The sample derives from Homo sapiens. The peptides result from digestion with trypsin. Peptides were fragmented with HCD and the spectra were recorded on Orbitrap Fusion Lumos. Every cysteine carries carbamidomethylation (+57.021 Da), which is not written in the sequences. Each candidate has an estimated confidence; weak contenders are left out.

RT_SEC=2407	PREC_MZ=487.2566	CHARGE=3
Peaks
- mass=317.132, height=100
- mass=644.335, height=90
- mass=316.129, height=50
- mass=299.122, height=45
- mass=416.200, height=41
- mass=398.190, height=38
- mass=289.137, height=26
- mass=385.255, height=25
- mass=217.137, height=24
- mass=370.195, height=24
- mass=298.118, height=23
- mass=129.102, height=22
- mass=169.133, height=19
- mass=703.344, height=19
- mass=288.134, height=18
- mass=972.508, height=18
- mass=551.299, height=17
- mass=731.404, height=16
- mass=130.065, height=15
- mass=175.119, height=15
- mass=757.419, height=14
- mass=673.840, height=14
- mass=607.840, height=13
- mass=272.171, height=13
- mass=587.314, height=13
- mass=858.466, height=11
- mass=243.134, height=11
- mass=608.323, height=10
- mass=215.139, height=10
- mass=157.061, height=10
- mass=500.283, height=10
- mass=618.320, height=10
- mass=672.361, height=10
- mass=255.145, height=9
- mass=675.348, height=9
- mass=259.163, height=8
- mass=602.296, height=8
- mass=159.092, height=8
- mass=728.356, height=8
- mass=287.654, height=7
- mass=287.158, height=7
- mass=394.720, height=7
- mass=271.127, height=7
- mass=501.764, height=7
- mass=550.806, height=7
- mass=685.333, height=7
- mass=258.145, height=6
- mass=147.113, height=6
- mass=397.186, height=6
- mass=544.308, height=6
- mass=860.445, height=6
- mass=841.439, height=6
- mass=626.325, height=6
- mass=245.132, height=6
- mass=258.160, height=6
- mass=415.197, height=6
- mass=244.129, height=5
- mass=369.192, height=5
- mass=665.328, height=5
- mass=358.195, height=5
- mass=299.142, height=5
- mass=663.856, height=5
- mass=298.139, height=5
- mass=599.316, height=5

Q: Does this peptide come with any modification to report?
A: Negative.

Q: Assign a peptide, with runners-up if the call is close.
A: IMDKNTLGSDLPR
Confidence: confident

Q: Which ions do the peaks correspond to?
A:
mz,ion
175.119,y1 +R
272.171,y2 +P
385.255,y3 +L
500.283,y4 +D
587.314,y5 +S
644.335,y6 +G
757.419,y7 +L
858.466,y8 +T
972.508,y9 +N
550.806,y10++ +K
608.323,y11++ +D
673.840,y12++ +M
245.132,b2 +IM
602.296,b5 +DKN
703.344,b6 +T
255.145,y2-NH3
626.325,y6-H2O
841.439,y8-NH3
599.316,y11-H2O++
665.328,y12-NH3++
685.333,b6-H2O
217.137,a2
675.348,a6
258.145,int(LGS)

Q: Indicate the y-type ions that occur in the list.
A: y1, y2, y3, y4, y5, y6, y7, y8, y9, y10, y11 and y12.

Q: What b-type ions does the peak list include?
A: b2, b5 and b6.

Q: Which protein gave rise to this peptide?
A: Maternal embryonic leucine zipper kinase (MELK, Q14680), residues 41 to 53.

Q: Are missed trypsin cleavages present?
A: Missed cleavage count: 1; located after K4.